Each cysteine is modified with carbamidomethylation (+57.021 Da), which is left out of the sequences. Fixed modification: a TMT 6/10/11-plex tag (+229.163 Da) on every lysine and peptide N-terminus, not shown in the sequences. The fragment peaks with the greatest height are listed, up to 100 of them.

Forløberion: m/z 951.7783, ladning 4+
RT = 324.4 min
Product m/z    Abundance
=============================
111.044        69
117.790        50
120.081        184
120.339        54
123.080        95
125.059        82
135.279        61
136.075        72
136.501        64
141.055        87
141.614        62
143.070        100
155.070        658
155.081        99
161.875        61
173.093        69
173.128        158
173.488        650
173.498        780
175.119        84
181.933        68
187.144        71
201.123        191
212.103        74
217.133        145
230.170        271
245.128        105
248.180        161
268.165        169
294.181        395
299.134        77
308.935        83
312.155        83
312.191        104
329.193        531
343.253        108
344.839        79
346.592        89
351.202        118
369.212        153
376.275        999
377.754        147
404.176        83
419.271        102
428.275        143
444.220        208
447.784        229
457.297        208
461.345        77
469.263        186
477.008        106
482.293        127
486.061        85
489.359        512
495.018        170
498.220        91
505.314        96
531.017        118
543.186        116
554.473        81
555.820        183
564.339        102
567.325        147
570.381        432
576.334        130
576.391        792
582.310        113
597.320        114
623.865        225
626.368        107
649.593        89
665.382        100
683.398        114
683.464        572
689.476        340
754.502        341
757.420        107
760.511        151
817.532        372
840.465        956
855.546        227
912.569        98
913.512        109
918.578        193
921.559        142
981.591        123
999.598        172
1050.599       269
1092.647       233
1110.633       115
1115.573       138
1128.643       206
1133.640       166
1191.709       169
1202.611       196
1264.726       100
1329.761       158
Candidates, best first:
1. NILIATGSEVTPFPGITIDEDTVVSSTGALSLK [0.98]
Precursor error: -0.5 ppm | Bonds covered: 17 of 32 | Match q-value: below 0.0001 | Measured neutral mass: 3803.084 Da | Residues the ladder does not order: N1-I2, V10-V23
Annotation: 120.081: immonium F | 230.170: whole tag | 268.165: int(PGI) | 369.212: int(PGIT) | 376.275: y1 | 457.297: b2 | 482.293: int(PGITI) | 489.359: y2 | 570.381: b3 | 576.391: y3 | 597.320: int(PGITID) | 683.464: b4 | 689.476: y4 | 754.502: b5 | 760.511: y5 | 817.532: y6 | 855.546: b6 | 912.569: b7 | 918.578: y7 | 981.591: b8-H2O | 999.598: b8 | 1092.647: y9 | 1110.633: b9-H2O | 1128.643: b9 | 1191.709: y10

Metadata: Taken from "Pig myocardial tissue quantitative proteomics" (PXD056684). The origin of the sample is Sus scrofa domesticus. Sample details: strain: Large White; material: myocardial tissue. Digested with trypsin. Acquired on Orbitrap Fusion with HCD.